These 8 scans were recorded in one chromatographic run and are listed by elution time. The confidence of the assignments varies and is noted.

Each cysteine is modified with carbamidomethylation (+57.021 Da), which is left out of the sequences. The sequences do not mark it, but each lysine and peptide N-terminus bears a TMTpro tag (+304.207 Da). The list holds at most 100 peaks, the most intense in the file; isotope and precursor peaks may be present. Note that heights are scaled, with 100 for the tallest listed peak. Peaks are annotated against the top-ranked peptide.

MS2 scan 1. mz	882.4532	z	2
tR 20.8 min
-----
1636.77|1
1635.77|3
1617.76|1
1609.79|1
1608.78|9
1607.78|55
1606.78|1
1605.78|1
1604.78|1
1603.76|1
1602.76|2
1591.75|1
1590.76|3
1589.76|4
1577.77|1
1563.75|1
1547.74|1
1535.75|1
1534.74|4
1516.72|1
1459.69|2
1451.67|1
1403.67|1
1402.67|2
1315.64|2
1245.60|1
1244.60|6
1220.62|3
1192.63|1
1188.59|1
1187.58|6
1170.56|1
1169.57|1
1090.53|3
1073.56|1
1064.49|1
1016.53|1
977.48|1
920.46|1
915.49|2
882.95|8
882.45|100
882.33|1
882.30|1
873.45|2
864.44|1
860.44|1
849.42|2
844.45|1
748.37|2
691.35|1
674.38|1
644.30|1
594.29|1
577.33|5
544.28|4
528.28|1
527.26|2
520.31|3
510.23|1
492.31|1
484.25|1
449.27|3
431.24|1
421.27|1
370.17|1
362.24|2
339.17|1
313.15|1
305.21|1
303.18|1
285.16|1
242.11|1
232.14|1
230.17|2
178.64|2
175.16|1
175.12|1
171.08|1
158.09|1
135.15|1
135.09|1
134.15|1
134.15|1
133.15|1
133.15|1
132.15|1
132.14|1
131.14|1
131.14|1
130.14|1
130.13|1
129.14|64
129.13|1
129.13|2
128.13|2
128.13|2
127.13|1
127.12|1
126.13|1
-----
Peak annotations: none made
Likeliest peptide: unknown

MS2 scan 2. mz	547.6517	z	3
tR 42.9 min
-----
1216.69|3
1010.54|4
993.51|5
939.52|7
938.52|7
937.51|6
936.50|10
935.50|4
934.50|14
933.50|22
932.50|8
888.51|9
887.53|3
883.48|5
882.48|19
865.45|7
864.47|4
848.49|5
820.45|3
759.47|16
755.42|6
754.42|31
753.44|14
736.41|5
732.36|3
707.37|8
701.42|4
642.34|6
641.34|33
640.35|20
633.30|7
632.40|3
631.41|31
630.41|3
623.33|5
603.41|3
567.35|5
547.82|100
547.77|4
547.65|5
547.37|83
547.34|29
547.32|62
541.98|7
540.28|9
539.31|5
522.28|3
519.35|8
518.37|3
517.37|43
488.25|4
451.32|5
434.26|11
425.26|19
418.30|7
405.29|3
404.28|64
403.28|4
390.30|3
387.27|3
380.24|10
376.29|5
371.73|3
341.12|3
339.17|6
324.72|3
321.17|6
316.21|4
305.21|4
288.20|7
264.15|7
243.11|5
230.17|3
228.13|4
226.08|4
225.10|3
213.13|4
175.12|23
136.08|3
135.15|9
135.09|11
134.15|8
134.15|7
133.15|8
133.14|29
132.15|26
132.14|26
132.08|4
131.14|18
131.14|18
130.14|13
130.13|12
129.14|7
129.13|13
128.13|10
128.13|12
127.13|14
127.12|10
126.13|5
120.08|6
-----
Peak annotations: [(126.13, "tag reporter"), (127.12, "tag reporter"), (127.13, "tag reporter"), (128.13, "tag reporter"), (128.13, "tag reporter"), (129.13, "tag reporter"), (129.14, "tag reporter"), (130.13, "tag reporter"), (130.14, "tag reporter"), (131.14, "tag reporter"), (131.14, "tag reporter"), (132.14, "tag reporter"), (132.15, "tag reporter"), (133.14, "tag reporter"), (133.15, "tag reporter"), (134.15, "tag reporter"), (134.15, "tag reporter"), (135.15, "tag reporter"), (175.12, "y1"), (213.13, "y3(2+)"), (228.13, "LN internal"), (243.11, "NQ internal"), (288.20, "y2"), (305.21, "cleaved tag"), (376.29, "a1"), (404.28, "b1"), (405.29, "b1 M+1"), (425.26, "y3"), (517.37, "b2"), (518.37, "b2 M+1"), (522.28, "y4-17"), (539.31, "y4"), (541.98, "precursor-17(3+)"), (547.65, "precursor(3+)"), (603.41, "a3"), (623.33, "y5-17"), (631.41, "b3"), (640.35, "y5"), (736.41, "y6-17"), (753.44, "y6"), (759.47, "b4"), (864.47, "y7-18"), (865.45, "y7-17"), (882.48, "y7"), (883.48, "y7 M+1"), (888.51, "b5"), (993.51, "y8-17"), (1010.54, "y8"), (1216.69, "b8")]
Likeliest peptide: VLNQQ(deam)LTNHIR
Est. probability: 0.85
Competing matches: VLNQQLTN(deam)HIR 0.10
Too few site-determining ions to place the modification firmly.

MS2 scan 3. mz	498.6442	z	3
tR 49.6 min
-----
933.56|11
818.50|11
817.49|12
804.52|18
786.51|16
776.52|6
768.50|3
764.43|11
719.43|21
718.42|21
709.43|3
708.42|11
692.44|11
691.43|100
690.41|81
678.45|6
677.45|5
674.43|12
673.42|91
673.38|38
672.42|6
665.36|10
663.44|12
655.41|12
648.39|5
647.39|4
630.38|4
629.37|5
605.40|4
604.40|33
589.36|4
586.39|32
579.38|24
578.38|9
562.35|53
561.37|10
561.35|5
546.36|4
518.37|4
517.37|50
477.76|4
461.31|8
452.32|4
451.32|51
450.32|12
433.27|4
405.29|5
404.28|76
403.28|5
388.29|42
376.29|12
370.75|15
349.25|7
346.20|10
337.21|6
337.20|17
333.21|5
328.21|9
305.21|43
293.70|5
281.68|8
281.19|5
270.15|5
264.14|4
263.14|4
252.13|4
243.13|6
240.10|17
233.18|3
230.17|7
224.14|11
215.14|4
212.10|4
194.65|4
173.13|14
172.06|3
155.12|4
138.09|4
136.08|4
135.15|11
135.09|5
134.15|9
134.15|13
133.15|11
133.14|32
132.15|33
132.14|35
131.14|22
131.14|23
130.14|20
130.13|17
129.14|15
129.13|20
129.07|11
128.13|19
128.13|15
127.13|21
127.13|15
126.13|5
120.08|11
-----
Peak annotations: none made
Likeliest peptide: unknown

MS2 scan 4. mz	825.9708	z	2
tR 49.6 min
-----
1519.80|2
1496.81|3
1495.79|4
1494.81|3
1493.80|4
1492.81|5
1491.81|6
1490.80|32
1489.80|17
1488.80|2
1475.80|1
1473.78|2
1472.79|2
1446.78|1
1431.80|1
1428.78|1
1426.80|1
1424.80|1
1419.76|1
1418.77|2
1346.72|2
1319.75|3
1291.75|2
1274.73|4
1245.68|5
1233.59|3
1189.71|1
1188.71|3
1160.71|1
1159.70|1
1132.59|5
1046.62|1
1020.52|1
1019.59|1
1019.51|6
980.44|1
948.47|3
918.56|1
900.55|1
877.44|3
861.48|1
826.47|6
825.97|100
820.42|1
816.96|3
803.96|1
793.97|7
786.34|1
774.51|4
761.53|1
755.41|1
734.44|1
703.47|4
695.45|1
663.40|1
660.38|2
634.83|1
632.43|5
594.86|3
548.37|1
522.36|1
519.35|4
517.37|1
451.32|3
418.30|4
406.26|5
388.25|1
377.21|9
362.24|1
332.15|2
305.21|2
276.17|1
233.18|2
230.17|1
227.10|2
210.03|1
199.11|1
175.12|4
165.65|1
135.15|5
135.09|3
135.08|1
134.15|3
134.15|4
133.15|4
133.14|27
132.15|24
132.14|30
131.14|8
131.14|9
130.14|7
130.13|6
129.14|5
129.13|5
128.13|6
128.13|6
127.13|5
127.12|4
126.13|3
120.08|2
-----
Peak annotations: [(126.13, "tag reporter"), (127.12, "tag reporter"), (127.13, "tag reporter"), (128.13, "tag reporter"), (128.13, "tag reporter"), (129.13, "tag reporter"), (129.14, "tag reporter"), (130.13, "tag reporter"), (130.14, "tag reporter"), (131.14, "tag reporter"), (131.14, "tag reporter"), (132.14, "tag reporter"), (132.15, "tag reporter"), (133.14, "tag reporter"), (133.15, "tag reporter"), (134.15, "tag reporter"), (134.15, "tag reporter"), (135.15, "tag reporter"), (175.12, "y1"), (276.17, "y2"), (305.21, "cleaved tag"), (377.21, "y3"), (406.26, "b1"), (519.35, "b2"), (632.43, "b3"), (703.47, "b4"), (774.51, "b5"), (816.96, "precursor-18(2+)"), (820.42, "y7"), (825.97, "precursor(2+)"), (826.47, "precursor(2+) M+1"), (877.44, "y8"), (900.55, "b7-18"), (918.56, "b7"), (948.47, "y9"), (1019.51, "y10"), (1020.52, "y10 M+1"), (1046.62, "b8"), (1132.59, "y11"), (1159.70, "b9"), (1160.71, "b9 M+1"), (1245.68, "y12"), (1274.73, "b10")]
Likeliest peptide: TLLAAGSQLDTTR
Est. probability: 0.99

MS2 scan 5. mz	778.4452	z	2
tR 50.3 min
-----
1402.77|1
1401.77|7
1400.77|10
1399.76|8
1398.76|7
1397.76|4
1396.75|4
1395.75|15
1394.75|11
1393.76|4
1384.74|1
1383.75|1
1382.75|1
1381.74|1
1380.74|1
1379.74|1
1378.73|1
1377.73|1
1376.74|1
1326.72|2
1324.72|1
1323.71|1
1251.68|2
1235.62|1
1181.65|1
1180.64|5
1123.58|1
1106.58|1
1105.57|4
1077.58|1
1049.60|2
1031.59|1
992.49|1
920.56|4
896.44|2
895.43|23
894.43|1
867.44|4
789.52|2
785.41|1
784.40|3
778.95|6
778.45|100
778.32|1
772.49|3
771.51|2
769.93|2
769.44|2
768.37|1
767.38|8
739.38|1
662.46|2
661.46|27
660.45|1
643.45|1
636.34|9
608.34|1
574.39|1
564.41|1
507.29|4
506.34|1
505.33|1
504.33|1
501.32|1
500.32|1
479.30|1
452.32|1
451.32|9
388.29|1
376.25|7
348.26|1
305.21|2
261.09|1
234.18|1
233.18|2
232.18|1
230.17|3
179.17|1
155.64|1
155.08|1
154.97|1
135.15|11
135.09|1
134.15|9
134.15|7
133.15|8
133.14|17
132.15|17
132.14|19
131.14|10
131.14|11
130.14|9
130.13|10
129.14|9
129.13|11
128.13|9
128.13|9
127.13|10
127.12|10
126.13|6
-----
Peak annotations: [(126.13, "tag reporter"), (127.12, "tag reporter"), (127.13, "tag reporter"), (128.13, "tag reporter"), (128.13, "tag reporter"), (129.13, "tag reporter"), (129.14, "tag reporter"), (130.13, "tag reporter"), (130.14, "tag reporter"), (131.14, "tag reporter"), (131.14, "tag reporter"), (132.14, "tag reporter"), (132.15, "tag reporter"), (133.14, "tag reporter"), (133.15, "tag reporter"), (134.15, "tag reporter"), (134.15, "tag reporter"), (135.15, "tag reporter"), (261.09, "ME internal"), (305.21, "cleaved tag"), (348.26, "a1"), (376.25, "b1"), (451.32, "y1"), (452.32, "y1 M+1"), (479.30, "a2"), (507.29, "b2"), (564.41, "y2"), (608.34, "a3"), (636.34, "b3"), (643.45, "y3-18"), (661.46, "y3"), (662.46, "y3 M+1"), (739.38, "a4"), (767.38, "b4"), (768.37, "b4 M+1"), (769.44, "precursor-18(2+)"), (769.93, "precursor-17(2+)"), (771.51, "y4-18"), (772.49, "y4-17"), (778.45, "precursor(2+)"), (778.95, "precursor(2+) M+1"), (789.52, "y4"), (867.44, "a5"), (895.43, "b5"), (896.44, "b5 M+1"), (920.56, "y5"), (992.49, "b6"), (1031.59, "y6-18"), (1049.60, "y6"), (1077.58, "a7"), (1105.57, "b7"), (1106.58, "b7 M+1"), (1180.64, "y7"), (1181.65, "y7 M+1")]
Likeliest peptide: AMEMQPLK
Est. probability: 0.99

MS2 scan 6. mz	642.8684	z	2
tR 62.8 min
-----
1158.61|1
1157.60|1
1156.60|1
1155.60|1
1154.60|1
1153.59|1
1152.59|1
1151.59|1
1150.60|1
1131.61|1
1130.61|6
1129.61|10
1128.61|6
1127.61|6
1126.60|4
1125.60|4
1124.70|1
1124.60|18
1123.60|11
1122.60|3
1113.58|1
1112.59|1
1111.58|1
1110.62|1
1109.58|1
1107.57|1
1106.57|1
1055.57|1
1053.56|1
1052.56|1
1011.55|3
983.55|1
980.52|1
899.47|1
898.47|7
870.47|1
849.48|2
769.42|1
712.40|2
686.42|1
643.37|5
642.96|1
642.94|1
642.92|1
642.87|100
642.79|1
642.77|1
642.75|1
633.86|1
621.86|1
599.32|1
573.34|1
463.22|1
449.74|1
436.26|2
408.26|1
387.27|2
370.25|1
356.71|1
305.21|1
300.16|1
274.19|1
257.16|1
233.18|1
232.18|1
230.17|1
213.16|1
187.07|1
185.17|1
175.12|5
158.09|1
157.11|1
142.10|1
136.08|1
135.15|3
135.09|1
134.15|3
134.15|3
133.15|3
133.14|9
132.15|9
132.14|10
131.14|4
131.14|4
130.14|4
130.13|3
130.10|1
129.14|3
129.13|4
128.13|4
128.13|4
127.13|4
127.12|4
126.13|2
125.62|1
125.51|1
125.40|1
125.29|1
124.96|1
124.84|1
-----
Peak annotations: [(126.13, "tag reporter"), (127.12, "tag reporter"), (127.13, "tag reporter"), (128.13, "tag reporter"), (128.13, "tag reporter"), (129.13, "tag reporter"), (129.14, "tag reporter"), (130.13, "tag reporter"), (130.14, "tag reporter"), (131.14, "tag reporter"), (131.14, "tag reporter"), (132.14, "tag reporter"), (132.15, "tag reporter"), (133.14, "tag reporter"), (133.15, "tag reporter"), (134.15, "tag reporter"), (134.15, "tag reporter"), (135.15, "tag reporter"), (136.08, "immonium Y"), (157.11, "y1-18"), (158.09, "y1-17"), (175.12, "y1"), (257.16, "y2-17"), (274.19, "y2"), (300.16, "LGE internal"), (305.21, "cleaved tag"), (370.25, "y3-17"), (387.27, "y3"), (408.26, "a1"), (436.26, "b1"), (463.22, "YLGE internal"), (573.34, "y5"), (599.32, "b2"), (633.86, "precursor-18(2+)"), (642.87, "precursor(2+)"), (686.42, "y6"), (712.40, "b3"), (769.42, "b4"), (849.48, "y7"), (870.47, "a5"), (898.47, "b5"), (899.47, "b5 M+1"), (983.55, "a6"), (1011.55, "b6"), (1110.62, "b7")]
Likeliest peptide: MYLGEIVR
Est. probability: 0.99

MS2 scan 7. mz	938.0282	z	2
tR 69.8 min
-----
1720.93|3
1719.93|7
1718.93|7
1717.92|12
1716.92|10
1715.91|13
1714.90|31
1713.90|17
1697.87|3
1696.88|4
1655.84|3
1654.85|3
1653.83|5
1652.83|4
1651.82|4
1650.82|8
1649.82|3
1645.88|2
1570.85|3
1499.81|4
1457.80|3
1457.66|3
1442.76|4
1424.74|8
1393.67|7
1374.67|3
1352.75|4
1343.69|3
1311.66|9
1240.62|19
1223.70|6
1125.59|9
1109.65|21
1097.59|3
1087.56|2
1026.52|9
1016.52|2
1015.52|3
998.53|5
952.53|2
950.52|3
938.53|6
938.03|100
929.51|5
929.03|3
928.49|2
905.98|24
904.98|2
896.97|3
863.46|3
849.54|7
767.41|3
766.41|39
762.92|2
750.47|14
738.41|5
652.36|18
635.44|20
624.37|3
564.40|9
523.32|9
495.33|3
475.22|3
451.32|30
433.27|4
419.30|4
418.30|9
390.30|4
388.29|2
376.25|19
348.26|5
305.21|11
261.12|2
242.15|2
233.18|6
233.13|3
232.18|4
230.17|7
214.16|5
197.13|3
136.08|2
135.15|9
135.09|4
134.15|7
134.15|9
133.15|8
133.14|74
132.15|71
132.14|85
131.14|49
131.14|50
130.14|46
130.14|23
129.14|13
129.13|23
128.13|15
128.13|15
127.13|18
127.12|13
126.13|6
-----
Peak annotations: [(126.13, "tag reporter"), (127.12, "tag reporter"), (127.13, "tag reporter"), (128.13, "tag reporter"), (128.13, "tag reporter"), (129.13, "tag reporter"), (129.14, "tag reporter"), (130.14, "tag reporter"), (130.14, "tag reporter"), (131.14, "tag reporter"), (131.14, "tag reporter"), (132.14, "tag reporter"), (132.15, "tag reporter"), (133.14, "tag reporter"), (133.15, "tag reporter"), (134.15, "tag reporter"), (134.15, "tag reporter"), (135.15, "tag reporter"), (136.08, "immonium Y"), (233.13, "PY-28 internal"), (261.12, "PY internal"), (305.21, "cleaved tag"), (348.26, "a1"), (376.25, "b1"), (451.32, "y1"), (475.22, "PYVD internal"), (495.33, "a2"), (523.32, "b2"), (564.40, "y2"), (624.37, "a3"), (635.44, "y3"), (652.36, "b3"), (738.41, "a4"), (750.47, "y4"), (766.41, "b4"), (767.41, "b4 M+1"), (849.54, "y5"), (863.46, "b5"), (929.03, "precursor-18(2+)"), (929.51, "precursor-17(2+)"), (938.03, "precursor(2+)"), (938.53, "precursor(2+) M+1"), (998.53, "a6"), (1026.52, "b6"), (1097.59, "a7"), (1109.65, "y7"), (1125.59, "b7"), (1223.70, "y8"), (1240.62, "b8"), (1311.66, "b9"), (1352.75, "y9"), (1424.74, "b10"), (1499.81, "y10")]
Likeliest peptide: AFENPYVDAIK
Est. probability: 0.99

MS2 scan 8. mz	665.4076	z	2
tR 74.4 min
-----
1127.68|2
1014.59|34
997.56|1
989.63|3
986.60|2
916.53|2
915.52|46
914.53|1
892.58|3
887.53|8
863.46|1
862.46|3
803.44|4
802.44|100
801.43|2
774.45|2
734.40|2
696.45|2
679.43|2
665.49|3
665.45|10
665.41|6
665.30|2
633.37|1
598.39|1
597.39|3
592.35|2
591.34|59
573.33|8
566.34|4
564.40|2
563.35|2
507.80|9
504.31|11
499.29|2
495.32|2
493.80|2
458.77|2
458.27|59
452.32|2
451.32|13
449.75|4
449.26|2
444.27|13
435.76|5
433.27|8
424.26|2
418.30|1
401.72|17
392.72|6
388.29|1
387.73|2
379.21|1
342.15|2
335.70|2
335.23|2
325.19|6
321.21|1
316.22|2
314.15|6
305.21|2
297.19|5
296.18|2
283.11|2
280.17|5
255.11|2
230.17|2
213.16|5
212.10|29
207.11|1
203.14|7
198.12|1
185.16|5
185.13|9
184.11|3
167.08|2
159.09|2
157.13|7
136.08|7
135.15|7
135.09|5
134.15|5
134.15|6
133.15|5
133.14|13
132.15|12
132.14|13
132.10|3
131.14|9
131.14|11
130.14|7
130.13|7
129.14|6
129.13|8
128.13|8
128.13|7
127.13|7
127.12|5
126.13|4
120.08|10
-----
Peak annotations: [(126.13, "tag reporter"), (127.12, "tag reporter"), (127.13, "tag reporter"), (128.13, "tag reporter"), (128.13, "tag reporter"), (129.13, "tag reporter"), (129.14, "tag reporter"), (130.13, "tag reporter"), (130.14, "tag reporter"), (131.14, "tag reporter"), (131.14, "tag reporter"), (132.14, "tag reporter"), (132.15, "tag reporter"), (133.14, "tag reporter"), (133.15, "tag reporter"), (134.15, "tag reporter"), (134.15, "tag reporter"), (135.15, "tag reporter"), (184.11, "PN-28 internal"), (185.13, "y2-18"), (185.16, "IV-28 internal"), (203.14, "y2"), (212.10, "PN internal"), (213.16, "IV internal"), (305.21, "cleaved tag"), (316.22, "y3"), (325.19, "PNI internal"), (424.26, "PNIV internal"), (433.27, "b1"), (504.31, "b2"), (563.35, "a3"), (573.33, "b3-18"), (591.34, "b3"), (592.35, "b3 M+1"), (774.45, "a5"), (802.44, "b5"), (803.44, "b5 M+1"), (887.53, "a6"), (915.52, "b6"), (916.53, "b6 M+1"), (986.60, "a7"), (997.56, "b7-17"), (1014.59, "b7"), (1127.68, "b8")]
Likeliest peptide: QASPNIVIAL
Est. probability: 0.99

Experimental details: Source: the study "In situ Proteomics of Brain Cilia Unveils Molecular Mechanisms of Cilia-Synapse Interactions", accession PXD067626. Organism(s): Mus musculus. Experimental condition: extract: streptavidin-enriched biotinylated proteins; fraction: fraction 7. Enzymatic digestion was performed using trypsin. Fragmentation by HCD.